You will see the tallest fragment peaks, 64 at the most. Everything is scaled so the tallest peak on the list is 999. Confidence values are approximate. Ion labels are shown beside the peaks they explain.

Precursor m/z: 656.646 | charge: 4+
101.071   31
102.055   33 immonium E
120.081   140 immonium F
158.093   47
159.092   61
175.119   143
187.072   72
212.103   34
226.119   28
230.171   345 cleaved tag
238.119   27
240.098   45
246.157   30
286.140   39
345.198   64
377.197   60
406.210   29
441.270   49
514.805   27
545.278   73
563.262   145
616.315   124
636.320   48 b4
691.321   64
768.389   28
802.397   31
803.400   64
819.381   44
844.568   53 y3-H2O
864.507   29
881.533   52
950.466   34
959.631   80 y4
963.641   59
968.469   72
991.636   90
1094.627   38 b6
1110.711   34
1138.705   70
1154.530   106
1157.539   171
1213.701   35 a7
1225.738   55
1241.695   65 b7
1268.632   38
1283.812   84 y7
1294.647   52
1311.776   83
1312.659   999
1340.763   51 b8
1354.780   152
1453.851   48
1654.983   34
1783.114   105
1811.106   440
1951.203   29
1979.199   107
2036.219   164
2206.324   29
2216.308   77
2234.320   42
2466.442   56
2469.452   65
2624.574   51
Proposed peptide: [TMT6plex]-SFGDTK[TMT6plex]FVPNLPK[TMT6plex]EK[TMT6plex]
Chance of being right: 90%
Modifications: a TMT 6/10/11-plex tag on the N-terminus, a TMT 6/10/11-plex tag on K6, a TMT 6/10/11-plex tag on K13 and a TMT 6/10/11-plex tag on K15; Formula: C111[13C]16H203N23[15N]4O31; Backbone bonds with an ion: 5 of 14; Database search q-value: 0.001; Source protein: Dipeptidyl peptidase 3 (DPP3, Q9NY33); Protein positions: 108-122; Protein's organism: Homo sapiens

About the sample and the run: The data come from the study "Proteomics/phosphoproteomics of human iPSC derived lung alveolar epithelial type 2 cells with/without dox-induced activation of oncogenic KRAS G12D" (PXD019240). Source organism: Homo sapiens. Conditions of this sample: strain: iPSC line with NKX2-1 GFP and SFTPC tdTomato reporters; material: iPSC-derived alveolar epithelial type 2 cells; genotype: doxycycline-inducible KRAS G12D in AAVS1; extract: whole proteome; tmt mix: doxycycline vs vehicle. enzyme=trypsin. Spectra from Q Exactive HF-X. These are deconvoluted peaks, so an ion of higher charge, the precursor included, can appear at its 1+ m/z.